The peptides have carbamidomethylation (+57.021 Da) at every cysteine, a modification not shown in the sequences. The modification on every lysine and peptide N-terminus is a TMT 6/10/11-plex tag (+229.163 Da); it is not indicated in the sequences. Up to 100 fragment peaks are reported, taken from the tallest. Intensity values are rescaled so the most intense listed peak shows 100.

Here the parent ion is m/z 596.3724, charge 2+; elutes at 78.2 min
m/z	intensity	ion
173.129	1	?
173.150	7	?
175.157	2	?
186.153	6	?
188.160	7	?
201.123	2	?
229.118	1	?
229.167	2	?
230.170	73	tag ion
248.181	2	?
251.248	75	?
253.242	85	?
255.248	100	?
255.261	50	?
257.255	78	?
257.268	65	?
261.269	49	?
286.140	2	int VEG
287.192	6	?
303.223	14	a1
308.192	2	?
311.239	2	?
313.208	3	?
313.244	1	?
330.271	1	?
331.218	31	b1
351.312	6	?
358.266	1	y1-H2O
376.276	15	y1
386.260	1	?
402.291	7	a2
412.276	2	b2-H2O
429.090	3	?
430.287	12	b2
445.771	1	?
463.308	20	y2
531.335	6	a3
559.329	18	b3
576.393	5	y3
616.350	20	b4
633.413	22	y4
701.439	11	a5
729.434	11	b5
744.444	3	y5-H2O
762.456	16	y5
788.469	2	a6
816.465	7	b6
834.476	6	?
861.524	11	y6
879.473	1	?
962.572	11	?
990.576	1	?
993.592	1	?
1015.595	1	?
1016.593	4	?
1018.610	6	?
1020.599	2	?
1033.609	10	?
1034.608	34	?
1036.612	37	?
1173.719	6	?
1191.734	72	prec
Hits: {"TVEGLSK": 0.99}
Modifications: only the fixed ones | Molecular formula: C47[13C]8H96N10[15N]2O16 | Calculated monoisotopic mass: 1190.7276 Da | Matched intensity: 36% | Bonds covered: 6 of 6 | Source protein: Protein disulfide-isomerase A4 (A0A3Q2CL01) | Order not fixed by the main ion series: none

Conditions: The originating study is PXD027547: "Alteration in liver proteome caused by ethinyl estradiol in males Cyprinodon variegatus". The specimen is from Cyprinodon variegatus. Protein digestion was performed with trypsin. Source instrument: LTQ Orbitrap Elite.